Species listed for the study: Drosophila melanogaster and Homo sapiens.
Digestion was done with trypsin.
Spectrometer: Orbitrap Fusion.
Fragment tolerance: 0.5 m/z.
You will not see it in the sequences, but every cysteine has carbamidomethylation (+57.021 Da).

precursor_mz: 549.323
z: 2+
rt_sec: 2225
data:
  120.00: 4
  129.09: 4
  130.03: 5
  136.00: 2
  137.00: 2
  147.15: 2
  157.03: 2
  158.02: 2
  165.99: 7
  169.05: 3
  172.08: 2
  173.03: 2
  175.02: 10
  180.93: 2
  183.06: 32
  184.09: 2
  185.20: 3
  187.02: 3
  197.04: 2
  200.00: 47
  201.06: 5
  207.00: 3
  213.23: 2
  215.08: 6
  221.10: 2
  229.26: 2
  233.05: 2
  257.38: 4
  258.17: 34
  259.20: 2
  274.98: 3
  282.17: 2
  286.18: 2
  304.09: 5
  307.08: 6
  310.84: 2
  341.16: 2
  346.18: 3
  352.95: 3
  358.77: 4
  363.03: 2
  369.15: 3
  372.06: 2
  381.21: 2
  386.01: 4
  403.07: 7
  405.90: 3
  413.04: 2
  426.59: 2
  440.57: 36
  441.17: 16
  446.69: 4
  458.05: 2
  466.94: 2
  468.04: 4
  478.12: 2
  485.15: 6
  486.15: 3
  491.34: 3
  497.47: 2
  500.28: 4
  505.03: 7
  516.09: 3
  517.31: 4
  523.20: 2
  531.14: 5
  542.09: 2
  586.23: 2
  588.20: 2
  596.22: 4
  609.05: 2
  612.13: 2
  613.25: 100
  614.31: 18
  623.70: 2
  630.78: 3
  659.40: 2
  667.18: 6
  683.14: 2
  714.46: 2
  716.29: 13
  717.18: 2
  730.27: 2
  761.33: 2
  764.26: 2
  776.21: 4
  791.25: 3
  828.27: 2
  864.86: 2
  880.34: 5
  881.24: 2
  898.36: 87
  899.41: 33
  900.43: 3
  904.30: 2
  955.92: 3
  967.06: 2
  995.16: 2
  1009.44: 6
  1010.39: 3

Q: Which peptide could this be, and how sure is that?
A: KALKFEFSK
Estimated confidence: 85%
Runners-up: something else (15%)

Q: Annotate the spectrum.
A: 898.36 [y7+]; 200.00 [b2+]; 899.41 [y7+ M+1]; 183.06 [b2-NH3+]; 441.17 [b4+]; 880.34 [y7-H2O+]; 130.03 [y1-NH3+]; 129.09 [y1-H2O+]; 120.00 [immonium F]; 147.15 [y1+]; 172.08 [a2+]; 381.21 [y3+]; 588.20 [b5+]; 881.24 [y7-H2O+ M+1]

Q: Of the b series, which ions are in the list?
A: b2, b4 and b5.

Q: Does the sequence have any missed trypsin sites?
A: 2 in total, after K1 and K4.